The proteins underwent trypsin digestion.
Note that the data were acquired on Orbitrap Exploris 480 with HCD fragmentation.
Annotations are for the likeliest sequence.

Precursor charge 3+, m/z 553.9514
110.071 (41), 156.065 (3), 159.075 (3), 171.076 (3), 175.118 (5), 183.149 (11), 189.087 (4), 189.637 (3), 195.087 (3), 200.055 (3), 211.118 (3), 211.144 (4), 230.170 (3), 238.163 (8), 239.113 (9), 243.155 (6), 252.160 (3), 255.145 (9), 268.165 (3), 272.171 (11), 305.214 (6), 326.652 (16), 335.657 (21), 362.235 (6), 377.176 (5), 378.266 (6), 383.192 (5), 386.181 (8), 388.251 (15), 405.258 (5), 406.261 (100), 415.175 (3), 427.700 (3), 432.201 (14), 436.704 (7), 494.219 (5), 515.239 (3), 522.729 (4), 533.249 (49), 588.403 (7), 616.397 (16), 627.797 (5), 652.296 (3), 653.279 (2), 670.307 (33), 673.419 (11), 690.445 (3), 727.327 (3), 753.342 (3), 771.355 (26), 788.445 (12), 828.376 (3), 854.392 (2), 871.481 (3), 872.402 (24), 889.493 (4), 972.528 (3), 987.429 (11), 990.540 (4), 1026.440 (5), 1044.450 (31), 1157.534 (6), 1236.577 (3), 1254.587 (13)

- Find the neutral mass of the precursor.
  The calculation (m/z − 1.00728) × 3 returns 1658.832 Da.

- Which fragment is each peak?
  175.12 y1
272.17 y2
432.20 y3
533.25 y4
670.31 y5
335.66 y5²⁺
771.36 y6
386.18 y6²⁺
872.40 y7
436.70 y7²⁺
987.43 y8
494.22 y8²⁺
1044.45 y9
522.73 y9²⁺
1157.53 y10
1254.59 y11
627.80 y11²⁺
406.26 b1
616.40 b3
673.42 b4
788.45 b5
889.49 b6
990.54 b7
255.15 y2-NH3
415.18 y3-NH3
515.24 y4-H2O
652.30 y5-H2O
653.28 y5-NH3
326.65 y5-H2O²⁺
753.34 y6-H2O
377.18 y6-H2O²⁺
854.39 y7-H2O
427.70 y7-H2O²⁺
1026.44 y9-H2O
1236.58 y11-H2O
871.48 b6-H2O
972.53 b7-H2O
378.27 a1
588.40 a3
183.15 internal-PL-CO
211.12 internal-TH-CO
211.14 internal-PL
239.11 internal-TH
268.17 internal-PLG
383.19 internal-PLGD
110.07 immonium H
305.21 intact tag

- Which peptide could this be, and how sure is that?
  [TMTpro]-TPLGDTTHTC[Carbamidomethyl]PR (confidence 0.99)

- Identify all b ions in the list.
  b1, b3, b4, b5, b6 and b7.

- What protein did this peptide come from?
  Immunoglobulin heavy constant gamma 3 (IGHG3, P01860), residues 102 to 113.